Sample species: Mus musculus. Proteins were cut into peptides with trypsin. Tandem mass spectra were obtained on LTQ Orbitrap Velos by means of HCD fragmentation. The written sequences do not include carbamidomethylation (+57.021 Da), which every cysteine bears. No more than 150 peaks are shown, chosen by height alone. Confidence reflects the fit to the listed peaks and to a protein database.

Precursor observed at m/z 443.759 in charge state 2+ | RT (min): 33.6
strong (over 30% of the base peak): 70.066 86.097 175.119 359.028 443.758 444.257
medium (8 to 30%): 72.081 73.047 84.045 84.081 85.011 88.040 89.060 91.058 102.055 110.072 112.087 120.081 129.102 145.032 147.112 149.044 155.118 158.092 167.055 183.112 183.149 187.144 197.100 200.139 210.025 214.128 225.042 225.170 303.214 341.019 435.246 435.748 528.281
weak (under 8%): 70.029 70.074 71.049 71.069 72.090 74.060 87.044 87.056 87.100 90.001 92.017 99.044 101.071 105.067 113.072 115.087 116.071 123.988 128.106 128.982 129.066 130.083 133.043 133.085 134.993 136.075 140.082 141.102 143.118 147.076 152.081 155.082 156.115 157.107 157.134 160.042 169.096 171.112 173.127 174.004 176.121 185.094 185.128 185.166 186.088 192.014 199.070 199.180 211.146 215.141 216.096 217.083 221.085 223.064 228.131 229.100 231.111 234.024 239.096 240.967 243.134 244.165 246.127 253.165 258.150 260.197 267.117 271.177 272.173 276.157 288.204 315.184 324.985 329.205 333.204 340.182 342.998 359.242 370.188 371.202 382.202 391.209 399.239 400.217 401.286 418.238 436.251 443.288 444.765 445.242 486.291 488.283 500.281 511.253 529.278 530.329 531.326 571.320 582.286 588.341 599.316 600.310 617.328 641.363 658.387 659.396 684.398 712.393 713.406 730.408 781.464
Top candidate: RLEEALR
Confidence: 0.90
Calculated mass: 885.5032 Da
Intensity explained: 33%
Bond coverage: 6 of 6
Precursor neutral mass: 885.503 Da
Residues the ladder does not order: none
Explained peaks: 175.12 = y1 | 288.20 = y2 | 359.24 = y3 | 488.28 = y4 | 617.33 = y5 | 730.41 = y6 | 399.24 = b3 | 528.28 = b4 | 599.32 = b5 | 712.39 = b6 | 157.11 = y1-H2O | 158.09 = y1-NH3 | 271.18 = y2-NH3 | 600.31 = y5-NH3 | 253.17 = b2-NH3 | 382.20 = b3-NH3 | 511.25 = b4-NH3 | 582.29 = b5-NH3 | 500.28 = a4 | 571.32 = a5 | 435.25 = parent-NH3(2+) | 443.76 = parent(2+) | 84.05 = imm. E-H2O | 86.10 = imm. L/I | 102.06 = imm. E | 112.09 = imm. R-NH3 | 87.10 = imm. L/I M+1 | 176.12 = y1 M+1 | 435.75 = parent-NH3(2+) M+1 | 436.25 = parent-NH3(2+) M+2 | 444.26 = parent(2+) M+1